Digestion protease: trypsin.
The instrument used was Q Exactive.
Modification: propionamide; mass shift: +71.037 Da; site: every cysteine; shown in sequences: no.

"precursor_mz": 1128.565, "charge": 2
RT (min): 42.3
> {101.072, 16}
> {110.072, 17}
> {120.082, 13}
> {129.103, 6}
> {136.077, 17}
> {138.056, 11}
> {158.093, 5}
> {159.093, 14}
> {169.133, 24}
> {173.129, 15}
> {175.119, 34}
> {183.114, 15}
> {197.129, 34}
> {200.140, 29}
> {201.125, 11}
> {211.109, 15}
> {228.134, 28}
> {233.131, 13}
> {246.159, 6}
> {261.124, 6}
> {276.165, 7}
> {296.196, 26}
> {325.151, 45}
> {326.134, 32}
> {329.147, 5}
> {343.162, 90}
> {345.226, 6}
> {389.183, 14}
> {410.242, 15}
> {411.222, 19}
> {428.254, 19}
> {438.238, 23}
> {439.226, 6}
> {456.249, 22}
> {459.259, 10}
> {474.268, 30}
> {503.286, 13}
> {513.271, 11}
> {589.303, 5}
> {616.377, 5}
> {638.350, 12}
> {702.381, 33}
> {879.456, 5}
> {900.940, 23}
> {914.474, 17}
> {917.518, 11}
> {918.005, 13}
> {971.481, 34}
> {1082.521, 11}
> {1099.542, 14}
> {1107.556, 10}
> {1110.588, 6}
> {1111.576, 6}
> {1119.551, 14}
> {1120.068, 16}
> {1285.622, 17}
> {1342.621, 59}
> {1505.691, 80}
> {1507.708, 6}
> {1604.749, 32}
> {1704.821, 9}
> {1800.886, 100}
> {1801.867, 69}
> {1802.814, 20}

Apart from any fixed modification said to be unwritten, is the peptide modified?
Nope.

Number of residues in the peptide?
21 amino acid residues.

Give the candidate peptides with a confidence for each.
QVDIPVVYGGEQGPDLDEVAR
Estimated confidence: 0.99

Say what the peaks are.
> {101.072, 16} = a(1)
> {110.072, 17} = ?
> {120.082, 13} = ?
> {129.103, 6} = ?
> {136.077, 17} = immonium Y
> {138.056, 11} = ?
> {158.093, 5} = y(1)-NH3
> {159.093, 14} = ?
> {169.133, 24} = PV-CO internal
> {173.129, 15} = ?
> {175.119, 34} = y(1)
> {183.114, 15} = ?
> {197.129, 34} = PV internal
> {200.140, 29} = a(2)
> {201.125, 11} = ?
> {211.109, 15} = b(2)-NH3
> {228.134, 28} = b(2)
> {233.131, 13} = ?
> {246.159, 6} = y(2)
> {261.124, 6} = ?
> {276.165, 7} = ?
> {296.196, 26} = PVV internal
> {325.151, 45} = b(3)-H2O
> {326.134, 32} = b(3)-NH3
> {329.147, 5} = ?
> {343.162, 90} = b(3)
> {345.226, 6} = y(3)
> {389.183, 14} = ?
> {410.242, 15} = ?
> {411.222, 19} = ?
> {428.254, 19} = a(4)
> {438.238, 23} = b(4)-H2O
> {439.226, 6} = b(4)-NH3
> {456.249, 22} = b(4)
> {459.259, 10} = PVVY internal
> {474.268, 30} = y(4)
> {503.286, 13} = ?
> {513.271, 11} = ?
> {589.303, 5} = y(5)
> {616.377, 5} = ?
> {638.350, 12} = ?
> {702.381, 33} = y(6)
> {879.456, 5} = ?
> {900.940, 23} = y(17)^2
> {914.474, 17} = y(8)
> {917.518, 11} = ?
> {918.005, 13} = ?
> {971.481, 34} = y(9)
> {1082.521, 11} = y(10)-NH3
> {1099.542, 14} = y(10)
> {1107.556, 10} = ?
> {1110.588, 6} = ?
> {1111.576, 6} = ?
> {1119.551, 14} = precursor-H2O^2
> {1120.068, 16} = precursor-NH3^2
> {1285.622, 17} = ?
> {1342.621, 59} = y(13)
> {1505.691, 80} = y(14)
> {1507.708, 6} = ?
> {1604.749, 32} = y(15)
> {1704.821, 9} = ?
> {1800.886, 100} = y(17)
> {1801.867, 69} = ?
> {1802.814, 20} = ?

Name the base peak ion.
m/z 1800.886 is labelled y(17), which refers to the last 17 residues (PVVYGGEQGPDLDEVAR), charge 1+.